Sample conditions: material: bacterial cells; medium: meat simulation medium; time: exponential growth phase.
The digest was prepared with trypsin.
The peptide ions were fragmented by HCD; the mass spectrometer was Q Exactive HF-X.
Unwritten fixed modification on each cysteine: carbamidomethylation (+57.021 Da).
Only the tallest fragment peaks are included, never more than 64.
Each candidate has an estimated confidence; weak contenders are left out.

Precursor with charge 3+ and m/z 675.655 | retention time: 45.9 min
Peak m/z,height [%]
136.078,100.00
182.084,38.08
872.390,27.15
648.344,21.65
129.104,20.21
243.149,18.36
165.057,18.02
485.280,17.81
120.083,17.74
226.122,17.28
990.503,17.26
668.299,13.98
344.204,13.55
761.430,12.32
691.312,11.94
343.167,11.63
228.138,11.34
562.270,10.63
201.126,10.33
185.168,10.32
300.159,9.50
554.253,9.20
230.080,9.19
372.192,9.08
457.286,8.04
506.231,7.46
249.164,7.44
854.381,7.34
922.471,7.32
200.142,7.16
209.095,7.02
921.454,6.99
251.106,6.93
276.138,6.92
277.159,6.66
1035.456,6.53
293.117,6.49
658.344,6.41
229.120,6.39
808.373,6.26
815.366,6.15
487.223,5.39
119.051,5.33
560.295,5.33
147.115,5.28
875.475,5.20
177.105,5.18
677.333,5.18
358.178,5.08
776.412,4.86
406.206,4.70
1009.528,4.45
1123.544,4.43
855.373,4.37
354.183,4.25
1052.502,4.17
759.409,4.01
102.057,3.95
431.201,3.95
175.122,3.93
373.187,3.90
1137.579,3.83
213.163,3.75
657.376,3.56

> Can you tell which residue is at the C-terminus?
Y, that is, tyrosine.

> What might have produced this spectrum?
NKELYLNDYGFNKDEY, probability 0.99

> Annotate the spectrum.
102.057 (imm E), 120.083 (imm F), 136.078 (imm Y), 182.084 (y1), 200.142 (LN-CO internal), 226.122 (b2-NH3), 228.138 (LN internal), 230.080 (ND internal), 243.149 (b2), 249.164 (LY-CO internal), 277.159 (LY internal), 293.117 (y2-H2O), 343.167 (LND internal), 354.183 (b3-H2O), 358.178 (NKD internal), 372.192 (b3), 406.206 (ELY internal), 457.286 (a4), 485.280 (b4), 487.223 (NKDE internal), 506.231 (YLND internal), 554.253 (y4), 648.344 (b5), 668.299 (y5), 761.430 (b6), 815.366 (y6), 854.381 (y7-H2O), 872.390 (y7), 875.475 (b7), 990.503 (b8), 1035.456 (y8)

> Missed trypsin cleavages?
The missed-cleavage count is 2, with no cut after K2 and K13.